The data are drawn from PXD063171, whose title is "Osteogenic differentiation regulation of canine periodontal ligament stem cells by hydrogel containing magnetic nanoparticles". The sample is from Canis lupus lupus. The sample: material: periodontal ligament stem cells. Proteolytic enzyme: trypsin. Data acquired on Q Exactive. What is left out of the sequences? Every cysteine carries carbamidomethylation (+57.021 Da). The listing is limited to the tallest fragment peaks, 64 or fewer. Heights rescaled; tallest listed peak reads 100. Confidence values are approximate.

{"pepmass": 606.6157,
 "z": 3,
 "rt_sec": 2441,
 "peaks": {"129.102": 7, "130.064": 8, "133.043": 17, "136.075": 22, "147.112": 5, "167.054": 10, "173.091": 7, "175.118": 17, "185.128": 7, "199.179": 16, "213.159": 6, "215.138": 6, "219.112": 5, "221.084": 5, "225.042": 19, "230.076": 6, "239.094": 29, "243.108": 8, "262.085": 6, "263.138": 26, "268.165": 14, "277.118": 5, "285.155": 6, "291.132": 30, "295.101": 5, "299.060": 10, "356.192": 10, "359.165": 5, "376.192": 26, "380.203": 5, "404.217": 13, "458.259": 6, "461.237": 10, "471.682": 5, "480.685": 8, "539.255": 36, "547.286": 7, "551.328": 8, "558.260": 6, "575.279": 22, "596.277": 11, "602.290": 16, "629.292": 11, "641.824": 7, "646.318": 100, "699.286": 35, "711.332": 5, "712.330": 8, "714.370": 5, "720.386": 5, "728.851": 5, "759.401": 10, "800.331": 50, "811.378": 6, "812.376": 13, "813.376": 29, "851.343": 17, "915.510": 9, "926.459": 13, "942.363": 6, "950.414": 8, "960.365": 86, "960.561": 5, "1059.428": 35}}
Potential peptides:
1) (+26.02)-TYLGNALVCTCYGGSR: more likely than not
Annotation: 133.043 -> C(cam) immonium | 136.075 -> Y immonium | 175.118 -> y1 | 185.128 -> int. AL | 213.159 -> int. LV | 243.108 -> int. GNA | 262.085 -> int. CT | 263.138 -> a2 | 285.155 -> int. LGN | 291.132 -> b2 | 356.192 -> int. LGNA | 359.165 -> y4-NH3 | 376.192 -> y4 | 404.217 -> b3 | 461.237 -> b4 | 471.682 -> y8-H2O 2+ | 480.685 -> y8 2+ | 539.255 -> y5 | 547.286 -> a5 | 575.279 -> b5 | 629.292 -> b6-NH3 | 646.318 -> b6 | 699.286 -> y6 | 759.401 -> b7 | 800.331 -> y7 | 960.365 -> y8 | 1059.428 -> y9